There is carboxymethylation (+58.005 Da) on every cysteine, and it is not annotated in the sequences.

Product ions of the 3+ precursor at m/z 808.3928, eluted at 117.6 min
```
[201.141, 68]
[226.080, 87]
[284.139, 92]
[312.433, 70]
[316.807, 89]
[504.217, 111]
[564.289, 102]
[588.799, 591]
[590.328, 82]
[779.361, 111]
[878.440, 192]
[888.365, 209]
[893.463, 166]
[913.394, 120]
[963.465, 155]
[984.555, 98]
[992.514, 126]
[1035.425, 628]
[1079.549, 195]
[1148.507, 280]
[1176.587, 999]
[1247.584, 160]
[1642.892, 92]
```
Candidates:
1) M(+15.99)HITLCDFIVPWDTLSTTQK, 0.90
Mods: oxidation on M1 | Theoretical neutral mass: 2422.1549 Da | Precursor mass error: +0.7 ppm | Backbone bonds with an ion: 7 of 19 | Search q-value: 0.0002 | Source protein: Metalloproteinase inhibitor 2 (TIMP2, P16035) | Taxon: Homo sapiens | Neutral mass: 2422.157 Da | Order not shown by the fragments: M1-D7, D13-L15, S16-K20
Matched peaks: 284.139 = int. PW | 564.289 = y5 | 588.799 = y10++ | 888.365 = b7 | 893.463 = y8 | 1035.425 = b8 | 1079.549 = y9 | 1148.507 = b9 | 1176.587 = y10 | 1247.584 = b10

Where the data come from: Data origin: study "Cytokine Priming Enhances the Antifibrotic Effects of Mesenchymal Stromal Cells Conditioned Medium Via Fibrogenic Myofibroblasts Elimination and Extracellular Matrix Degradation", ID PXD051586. The sample is from Homo sapiens. Sample conditions: strain: adipose-derived mesenchymal stromal cells; material: conditioned medium; treatment: none (resting); extract: proteins retained on 3 kDa filter. Peptides were generated by digestion with trypsin. Instrument for these spectra: Orbitrap Fusion.